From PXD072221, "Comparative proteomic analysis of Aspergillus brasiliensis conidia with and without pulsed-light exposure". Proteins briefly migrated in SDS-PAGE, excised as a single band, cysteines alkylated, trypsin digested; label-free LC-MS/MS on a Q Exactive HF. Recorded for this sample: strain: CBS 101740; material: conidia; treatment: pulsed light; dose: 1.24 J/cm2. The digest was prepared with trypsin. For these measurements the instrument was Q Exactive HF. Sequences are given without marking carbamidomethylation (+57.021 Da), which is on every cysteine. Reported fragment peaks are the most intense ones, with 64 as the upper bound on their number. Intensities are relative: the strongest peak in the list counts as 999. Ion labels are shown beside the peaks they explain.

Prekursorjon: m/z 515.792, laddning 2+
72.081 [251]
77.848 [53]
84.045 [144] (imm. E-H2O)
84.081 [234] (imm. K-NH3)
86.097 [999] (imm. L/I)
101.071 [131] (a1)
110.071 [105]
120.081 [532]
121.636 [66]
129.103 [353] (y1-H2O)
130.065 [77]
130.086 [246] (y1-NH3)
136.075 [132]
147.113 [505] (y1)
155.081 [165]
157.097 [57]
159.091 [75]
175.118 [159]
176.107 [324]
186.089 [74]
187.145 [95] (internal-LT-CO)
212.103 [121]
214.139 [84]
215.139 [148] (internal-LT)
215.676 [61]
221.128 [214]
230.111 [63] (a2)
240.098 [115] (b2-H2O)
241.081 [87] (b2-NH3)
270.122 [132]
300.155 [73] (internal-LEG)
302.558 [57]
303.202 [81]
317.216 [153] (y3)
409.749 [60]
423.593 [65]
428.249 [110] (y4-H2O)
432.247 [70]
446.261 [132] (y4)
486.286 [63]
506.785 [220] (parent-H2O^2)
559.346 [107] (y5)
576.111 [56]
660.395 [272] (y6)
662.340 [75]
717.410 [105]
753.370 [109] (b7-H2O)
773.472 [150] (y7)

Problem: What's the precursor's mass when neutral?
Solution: First m/z − 1.00728, then × 2: 1029.569 Da.

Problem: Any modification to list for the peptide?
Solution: The answer is no.

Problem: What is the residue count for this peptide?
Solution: Number of residues: 9.

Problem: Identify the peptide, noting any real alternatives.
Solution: QELTLEGIK (confidence 0.99)

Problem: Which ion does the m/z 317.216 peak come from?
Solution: Identity of m/z 317.216: y3 - the last 3 residues (GIK), charge 1+.

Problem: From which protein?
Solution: RNA helicase (ASPBRDRAFT_378472, A0A1L9UVV3), residues 197 to 205.

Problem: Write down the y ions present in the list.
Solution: y1, y3, y4, y5, y6 and y7.

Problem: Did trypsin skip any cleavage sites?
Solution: The peptide contains none.